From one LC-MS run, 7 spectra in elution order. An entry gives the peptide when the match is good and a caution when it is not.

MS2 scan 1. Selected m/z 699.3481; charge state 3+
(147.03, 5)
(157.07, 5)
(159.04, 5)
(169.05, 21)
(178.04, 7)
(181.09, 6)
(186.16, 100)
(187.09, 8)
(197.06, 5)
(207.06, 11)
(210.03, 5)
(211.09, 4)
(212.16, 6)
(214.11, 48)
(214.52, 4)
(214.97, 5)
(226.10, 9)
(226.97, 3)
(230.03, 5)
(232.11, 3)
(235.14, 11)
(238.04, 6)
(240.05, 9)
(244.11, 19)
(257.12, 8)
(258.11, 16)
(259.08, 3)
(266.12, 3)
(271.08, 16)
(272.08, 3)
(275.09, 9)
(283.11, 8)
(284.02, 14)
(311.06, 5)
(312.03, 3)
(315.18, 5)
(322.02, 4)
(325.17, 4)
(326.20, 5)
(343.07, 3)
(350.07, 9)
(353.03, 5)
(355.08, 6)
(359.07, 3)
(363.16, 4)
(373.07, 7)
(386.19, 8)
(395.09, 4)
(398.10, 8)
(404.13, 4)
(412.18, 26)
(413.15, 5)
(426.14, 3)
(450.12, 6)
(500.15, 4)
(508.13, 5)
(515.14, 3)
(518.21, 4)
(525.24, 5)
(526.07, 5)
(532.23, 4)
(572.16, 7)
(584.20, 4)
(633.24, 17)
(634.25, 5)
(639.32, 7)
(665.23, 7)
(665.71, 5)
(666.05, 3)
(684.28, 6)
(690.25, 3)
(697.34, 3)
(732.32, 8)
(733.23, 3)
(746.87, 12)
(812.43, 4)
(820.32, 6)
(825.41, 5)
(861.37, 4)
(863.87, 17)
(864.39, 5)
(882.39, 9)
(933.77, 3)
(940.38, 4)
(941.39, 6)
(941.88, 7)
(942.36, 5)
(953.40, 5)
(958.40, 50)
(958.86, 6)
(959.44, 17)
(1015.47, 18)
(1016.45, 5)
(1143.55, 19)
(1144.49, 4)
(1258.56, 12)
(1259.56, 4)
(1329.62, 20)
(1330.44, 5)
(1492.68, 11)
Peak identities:
186.16 a2
958.40 y8
214.11 b2
1329.62 y11
1143.55 y9
633.24 y5
863.87 y14^2+
258.11 y2-NH3
271.08 b3
1258.56 y10
746.87 y12^2+
1492.68 y12
275.09 y2
257.12 y2-H2O
732.32 y6
386.19 y3-H2O
941.88 y16^2+
941.39 y8-NH3
953.40 b9
197.06 b2-NH3
147.03 y1
634.25 y5 M+1
1330.44 y11 M+1
532.23 y4
1144.49 y9 M+1
1259.56 y10 M+1
861.37 y7
940.38 y8-H2O
404.13 y3
733.23 y6 M+1
What it could be:
#1 NVGVSFYADK[+57.0215]PEVTQEQK 70%

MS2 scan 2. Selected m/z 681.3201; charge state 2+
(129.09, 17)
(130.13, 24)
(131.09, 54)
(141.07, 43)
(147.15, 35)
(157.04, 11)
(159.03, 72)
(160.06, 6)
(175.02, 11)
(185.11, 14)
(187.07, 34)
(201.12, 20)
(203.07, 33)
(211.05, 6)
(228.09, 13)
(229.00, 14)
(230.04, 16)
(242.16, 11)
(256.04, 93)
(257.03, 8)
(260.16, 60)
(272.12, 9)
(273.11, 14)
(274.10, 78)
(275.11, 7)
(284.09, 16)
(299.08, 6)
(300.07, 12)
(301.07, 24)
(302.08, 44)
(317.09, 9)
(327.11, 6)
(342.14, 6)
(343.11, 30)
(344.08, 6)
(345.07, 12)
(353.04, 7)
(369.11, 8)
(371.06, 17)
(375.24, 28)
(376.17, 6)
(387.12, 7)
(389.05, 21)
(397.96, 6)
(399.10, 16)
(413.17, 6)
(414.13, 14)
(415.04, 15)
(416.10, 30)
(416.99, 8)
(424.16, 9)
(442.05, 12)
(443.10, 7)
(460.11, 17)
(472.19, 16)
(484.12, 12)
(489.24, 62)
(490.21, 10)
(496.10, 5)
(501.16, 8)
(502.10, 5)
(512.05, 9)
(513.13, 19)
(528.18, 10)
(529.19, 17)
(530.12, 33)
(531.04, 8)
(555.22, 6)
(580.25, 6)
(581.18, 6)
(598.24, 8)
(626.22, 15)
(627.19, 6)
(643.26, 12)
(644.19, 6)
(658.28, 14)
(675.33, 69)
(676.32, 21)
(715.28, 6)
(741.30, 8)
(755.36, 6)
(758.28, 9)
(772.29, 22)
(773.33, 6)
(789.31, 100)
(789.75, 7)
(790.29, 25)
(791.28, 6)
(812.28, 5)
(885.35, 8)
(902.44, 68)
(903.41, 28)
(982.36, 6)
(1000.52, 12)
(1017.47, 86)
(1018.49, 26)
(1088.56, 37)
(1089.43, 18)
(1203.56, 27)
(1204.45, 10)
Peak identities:
789.31 y6
256.04 b3-H2O
1017.47 y8
274.10 b3
675.33 y5
902.44 y7
489.24 y4
260.16 y2
131.09 a2
141.07 b2-H2O
1088.56 y9
147.15 y1
375.24 y3
903.41 y7 M+1
1203.56 y10
1018.49 y8 M+1
772.29 y6-NH3
676.32 y5 M+1
1089.43 y9 M+1
460.11 b5
129.09 y1-H2O
472.19 y4-NH3
658.28 y5-NH3
442.05 b5-H2O
345.07 b4
242.16 y2-H2O
1204.45 y10 M+1
490.21 y4 M+1
317.09 a4
376.17 y3 M+1
327.11 b4-H2O
555.22 b6-H2O
773.33 y6-NH3 M+1
What it could be:
#1 ASDADLNWNN[+0.9840]LK 98%
Formula: C58H88N16O22
Precursor mass error: -0.2 ppm

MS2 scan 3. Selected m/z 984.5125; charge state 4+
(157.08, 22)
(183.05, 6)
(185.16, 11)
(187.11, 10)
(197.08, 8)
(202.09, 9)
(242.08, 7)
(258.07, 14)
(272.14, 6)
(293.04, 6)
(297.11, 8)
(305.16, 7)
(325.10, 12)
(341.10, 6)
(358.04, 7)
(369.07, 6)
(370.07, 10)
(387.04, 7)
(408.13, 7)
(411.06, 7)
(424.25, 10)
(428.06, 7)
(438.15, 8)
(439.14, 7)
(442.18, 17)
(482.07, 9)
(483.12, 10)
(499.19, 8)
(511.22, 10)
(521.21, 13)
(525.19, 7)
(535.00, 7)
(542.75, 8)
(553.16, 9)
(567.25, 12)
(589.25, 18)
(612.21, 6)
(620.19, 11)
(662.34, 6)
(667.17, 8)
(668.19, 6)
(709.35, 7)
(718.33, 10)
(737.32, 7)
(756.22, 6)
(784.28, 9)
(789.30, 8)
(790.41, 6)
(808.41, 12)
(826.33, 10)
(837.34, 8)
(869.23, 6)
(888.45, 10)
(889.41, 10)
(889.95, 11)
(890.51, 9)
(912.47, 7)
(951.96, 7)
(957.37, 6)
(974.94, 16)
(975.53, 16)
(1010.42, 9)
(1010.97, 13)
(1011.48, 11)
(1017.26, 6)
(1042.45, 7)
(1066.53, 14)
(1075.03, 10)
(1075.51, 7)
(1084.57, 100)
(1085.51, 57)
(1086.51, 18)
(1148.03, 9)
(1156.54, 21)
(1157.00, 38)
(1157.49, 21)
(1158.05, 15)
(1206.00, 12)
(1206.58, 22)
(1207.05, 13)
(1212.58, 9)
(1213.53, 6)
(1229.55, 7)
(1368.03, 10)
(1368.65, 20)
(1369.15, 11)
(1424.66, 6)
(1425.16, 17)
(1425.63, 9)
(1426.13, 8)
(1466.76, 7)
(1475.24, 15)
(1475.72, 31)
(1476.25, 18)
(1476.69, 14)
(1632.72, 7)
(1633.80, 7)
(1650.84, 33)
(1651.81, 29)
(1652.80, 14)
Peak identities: -
What it could be: no confident match

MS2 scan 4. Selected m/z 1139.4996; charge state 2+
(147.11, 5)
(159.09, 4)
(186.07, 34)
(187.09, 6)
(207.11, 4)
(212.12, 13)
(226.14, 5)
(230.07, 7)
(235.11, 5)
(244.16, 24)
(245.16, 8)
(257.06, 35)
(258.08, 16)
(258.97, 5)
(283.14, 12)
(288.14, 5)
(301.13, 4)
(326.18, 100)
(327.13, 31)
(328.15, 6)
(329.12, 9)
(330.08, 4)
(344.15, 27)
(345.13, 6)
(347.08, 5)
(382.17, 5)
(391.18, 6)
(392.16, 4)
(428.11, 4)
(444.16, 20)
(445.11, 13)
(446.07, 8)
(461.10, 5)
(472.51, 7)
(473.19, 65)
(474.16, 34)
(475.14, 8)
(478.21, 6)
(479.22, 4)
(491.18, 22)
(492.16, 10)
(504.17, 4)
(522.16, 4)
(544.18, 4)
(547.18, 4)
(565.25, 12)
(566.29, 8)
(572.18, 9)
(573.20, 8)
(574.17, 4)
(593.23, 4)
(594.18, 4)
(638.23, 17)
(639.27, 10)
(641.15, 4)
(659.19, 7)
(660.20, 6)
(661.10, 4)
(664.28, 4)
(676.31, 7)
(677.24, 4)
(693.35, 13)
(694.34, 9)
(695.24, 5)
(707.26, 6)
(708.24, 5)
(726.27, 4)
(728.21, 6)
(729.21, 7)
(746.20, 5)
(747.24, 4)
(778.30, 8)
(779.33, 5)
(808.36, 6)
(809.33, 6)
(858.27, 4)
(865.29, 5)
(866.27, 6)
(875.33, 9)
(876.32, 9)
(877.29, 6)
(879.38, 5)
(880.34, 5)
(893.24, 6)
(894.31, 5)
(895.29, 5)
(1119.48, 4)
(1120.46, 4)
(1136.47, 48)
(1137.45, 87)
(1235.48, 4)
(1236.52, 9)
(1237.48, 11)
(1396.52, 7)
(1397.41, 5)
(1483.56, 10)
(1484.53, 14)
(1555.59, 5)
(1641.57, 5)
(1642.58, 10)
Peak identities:
326.18 b4-H2O
473.19 b5-H2O
1136.47 y10
257.06 b3
186.07 b2
344.15 b4
244.16 y2
491.18 b5
638.23 b6
693.35 y6
565.25 y5
778.30 b8-H2O
676.31 y6-NH3
391.18 y3
478.21 y4
808.36 y7
707.26 b7-H2O
865.29 b9-H2O
879.38 y8
147.11 y1
226.14 y2-H2O
547.18 y5-H2O
1235.48 y11
677.24 y6-NH3 M+1
1119.48 y10-NH3
What it could be:
#1 [+43.0058]-AAASFFSASC[+57.0215]VPC[+57.0215]ADQSSFPK 90%
Formula: C98H144N26O33S2
Precursor mass error: +0.7 ppm

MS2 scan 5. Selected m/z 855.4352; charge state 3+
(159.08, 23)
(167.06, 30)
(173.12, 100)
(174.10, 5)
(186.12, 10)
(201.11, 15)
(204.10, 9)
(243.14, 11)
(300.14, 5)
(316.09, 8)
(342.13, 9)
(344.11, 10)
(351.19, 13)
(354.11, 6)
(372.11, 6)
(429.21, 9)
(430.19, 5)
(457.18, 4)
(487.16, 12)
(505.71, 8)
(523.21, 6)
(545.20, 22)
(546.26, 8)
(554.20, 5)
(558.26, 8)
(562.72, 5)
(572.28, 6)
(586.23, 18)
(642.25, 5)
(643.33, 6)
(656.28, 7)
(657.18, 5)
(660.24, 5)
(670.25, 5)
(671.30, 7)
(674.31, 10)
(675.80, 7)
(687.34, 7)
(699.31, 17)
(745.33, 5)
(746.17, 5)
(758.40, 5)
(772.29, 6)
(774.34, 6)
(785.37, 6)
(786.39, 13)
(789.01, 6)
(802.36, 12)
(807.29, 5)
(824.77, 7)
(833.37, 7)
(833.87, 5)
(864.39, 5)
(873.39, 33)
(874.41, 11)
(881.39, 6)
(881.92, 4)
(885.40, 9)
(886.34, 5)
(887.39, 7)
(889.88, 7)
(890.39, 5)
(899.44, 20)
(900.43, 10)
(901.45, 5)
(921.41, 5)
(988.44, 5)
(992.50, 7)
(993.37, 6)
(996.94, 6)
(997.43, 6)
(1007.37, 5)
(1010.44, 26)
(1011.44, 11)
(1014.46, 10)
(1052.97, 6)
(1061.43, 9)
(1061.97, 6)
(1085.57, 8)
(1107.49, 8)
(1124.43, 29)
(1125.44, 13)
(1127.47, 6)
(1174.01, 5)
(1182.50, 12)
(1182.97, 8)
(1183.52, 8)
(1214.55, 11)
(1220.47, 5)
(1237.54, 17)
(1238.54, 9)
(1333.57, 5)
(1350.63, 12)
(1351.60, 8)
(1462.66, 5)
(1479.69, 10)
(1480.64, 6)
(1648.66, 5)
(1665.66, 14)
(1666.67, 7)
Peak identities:
173.12 a2
873.39 y7
1124.43 y9
1010.44 y8
159.08 Imm-W
545.20 y4
899.44 b9
1237.54 y10
201.11 b2
1665.66 y13
351.19 y3
786.39 b8
802.36 y6
1182.50 y20^2+
1350.63 y11
1011.44 y8 M+1
874.41 y7 M+1
1214.55 b11
186.12 y2-H2O
1479.69 y12
674.31 y5
344.11 b7^2+
900.43 b9 M+1
1061.43 y17^2+
204.10 y2
1238.54 y10 M+1
1351.60 y11 M+1
505.71 y8^2+
1107.49 b19^2+ or y9-NH3
546.26 y4 M+1
1085.57 b10
675.80 y11^2+
833.37 y13^2+
889.88 y14^2+
687.34 b7
992.50 y8-H2O
1666.67 y13 M+1
656.28 y5-H2O
785.37 y6-NH3
996.94 y16^2+
572.28 b6
1480.64 y12 M+1
670.25 b7-NH3
758.40 a8
1462.66 y12-NH3
562.72 y9^2+
881.92 b16^2+
What it could be:
#1 TVGGKEDVIWELLNHAQEH[+57.0215]FGK 75%

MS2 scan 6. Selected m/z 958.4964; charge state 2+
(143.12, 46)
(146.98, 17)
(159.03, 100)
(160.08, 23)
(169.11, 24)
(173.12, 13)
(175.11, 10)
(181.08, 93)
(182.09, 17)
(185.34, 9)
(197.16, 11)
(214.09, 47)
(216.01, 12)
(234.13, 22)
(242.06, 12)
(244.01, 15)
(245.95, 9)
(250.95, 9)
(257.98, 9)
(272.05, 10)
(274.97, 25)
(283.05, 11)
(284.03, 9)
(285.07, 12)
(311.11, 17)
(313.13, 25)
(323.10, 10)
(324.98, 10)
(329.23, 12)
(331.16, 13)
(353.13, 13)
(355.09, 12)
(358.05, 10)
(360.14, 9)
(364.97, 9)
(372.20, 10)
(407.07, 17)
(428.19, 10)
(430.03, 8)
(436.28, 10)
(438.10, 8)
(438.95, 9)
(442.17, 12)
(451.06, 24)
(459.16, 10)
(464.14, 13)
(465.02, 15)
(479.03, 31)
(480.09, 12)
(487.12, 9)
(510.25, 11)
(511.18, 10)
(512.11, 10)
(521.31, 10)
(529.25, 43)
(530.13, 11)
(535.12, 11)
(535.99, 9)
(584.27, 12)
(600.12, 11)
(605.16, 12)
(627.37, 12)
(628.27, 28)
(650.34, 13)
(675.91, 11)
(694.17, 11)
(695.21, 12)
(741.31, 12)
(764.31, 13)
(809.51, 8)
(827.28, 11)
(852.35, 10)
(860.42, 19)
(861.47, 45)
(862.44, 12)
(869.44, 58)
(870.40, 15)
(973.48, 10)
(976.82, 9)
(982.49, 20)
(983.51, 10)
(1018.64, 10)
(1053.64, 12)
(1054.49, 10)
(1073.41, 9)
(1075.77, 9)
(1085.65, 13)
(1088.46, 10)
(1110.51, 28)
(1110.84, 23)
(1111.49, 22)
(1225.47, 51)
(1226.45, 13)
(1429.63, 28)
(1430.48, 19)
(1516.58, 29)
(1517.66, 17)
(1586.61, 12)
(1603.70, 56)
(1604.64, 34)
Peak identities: -
What it could be: unassigned

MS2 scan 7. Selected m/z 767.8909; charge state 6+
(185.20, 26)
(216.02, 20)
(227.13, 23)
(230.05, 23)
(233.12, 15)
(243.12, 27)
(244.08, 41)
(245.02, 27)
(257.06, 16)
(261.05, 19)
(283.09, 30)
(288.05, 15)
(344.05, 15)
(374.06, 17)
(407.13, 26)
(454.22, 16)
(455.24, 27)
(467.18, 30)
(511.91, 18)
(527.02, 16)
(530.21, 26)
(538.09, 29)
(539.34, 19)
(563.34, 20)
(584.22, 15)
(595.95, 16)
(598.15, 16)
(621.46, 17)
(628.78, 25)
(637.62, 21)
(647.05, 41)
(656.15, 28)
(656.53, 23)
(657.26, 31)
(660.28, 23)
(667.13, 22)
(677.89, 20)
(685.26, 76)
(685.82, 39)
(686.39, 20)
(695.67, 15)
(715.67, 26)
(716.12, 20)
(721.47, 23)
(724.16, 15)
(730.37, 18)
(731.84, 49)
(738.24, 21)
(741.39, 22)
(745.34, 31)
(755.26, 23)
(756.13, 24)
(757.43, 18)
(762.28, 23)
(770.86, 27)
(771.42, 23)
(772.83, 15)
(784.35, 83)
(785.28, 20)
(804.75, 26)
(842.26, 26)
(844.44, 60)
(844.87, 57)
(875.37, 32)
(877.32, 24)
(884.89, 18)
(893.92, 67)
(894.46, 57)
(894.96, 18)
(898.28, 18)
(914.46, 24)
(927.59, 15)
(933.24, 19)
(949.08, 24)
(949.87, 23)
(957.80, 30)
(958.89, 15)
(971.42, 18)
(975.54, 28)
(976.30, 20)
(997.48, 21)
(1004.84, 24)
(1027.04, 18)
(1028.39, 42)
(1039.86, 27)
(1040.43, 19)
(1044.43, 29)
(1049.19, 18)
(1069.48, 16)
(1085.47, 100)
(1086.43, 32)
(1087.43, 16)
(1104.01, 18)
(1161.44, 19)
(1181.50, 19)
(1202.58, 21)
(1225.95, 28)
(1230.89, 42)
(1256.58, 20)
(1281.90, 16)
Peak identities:
1085.47 y8
784.35 b7
685.26 b6
893.92 y14^2+
844.44 y13^2+
875.37 y6
1086.43 y8 M+1
657.26 a6
467.18 b4
770.86 y12^2+
185.20 y2^2+
914.46 b16^2+
721.47 y11^2+
785.28 b7 M+1
1104.01 y17^2+
971.42 y7-NH3 or b17^2+
233.12 b2-H2O
What it could be:
#1 LHTDAFVPGQPFELQFLVLENEYQVFVNNKPIC[+57.0215]QFAH[+57.0215]R 60%

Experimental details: Digestion: trypsin. Fragmented by HCD. The fragment scans are low resolution (about ±0.5 m/z).